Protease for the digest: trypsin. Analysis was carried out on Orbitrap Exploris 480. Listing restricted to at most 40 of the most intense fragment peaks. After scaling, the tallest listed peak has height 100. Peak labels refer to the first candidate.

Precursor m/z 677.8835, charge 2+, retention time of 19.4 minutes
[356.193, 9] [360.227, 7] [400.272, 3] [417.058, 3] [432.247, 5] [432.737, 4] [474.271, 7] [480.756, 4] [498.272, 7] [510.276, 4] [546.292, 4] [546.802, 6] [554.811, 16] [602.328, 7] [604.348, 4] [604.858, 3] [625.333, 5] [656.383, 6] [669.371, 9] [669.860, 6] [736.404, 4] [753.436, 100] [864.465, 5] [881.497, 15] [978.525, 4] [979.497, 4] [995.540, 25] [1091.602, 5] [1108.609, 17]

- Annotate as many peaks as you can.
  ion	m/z
LNQ internal	356.193
b3	360.227
y3	400.272
y8-NH3++	432.737
b4	474.271
y9++	498.272
PANAR internal	510.276
y10-NH3++	546.292
y10++	554.811
b5	602.328
y11++	604.348
y6	656.383
prec-NH3++	669.371
y7-NH3	736.404
y7	753.436
y8-NH3	864.465
y8	881.497
y9-NH3	978.525
y9	995.540
y10-NH3	1091.602
y10	1108.609

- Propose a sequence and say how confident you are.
  FVLNQPANARPK
Confidence: 99%

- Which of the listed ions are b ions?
  b3, b4 and b5.

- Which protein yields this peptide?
  PTS system trehalose-specific EIIBC component (treB, P36672), residues 35 to 46.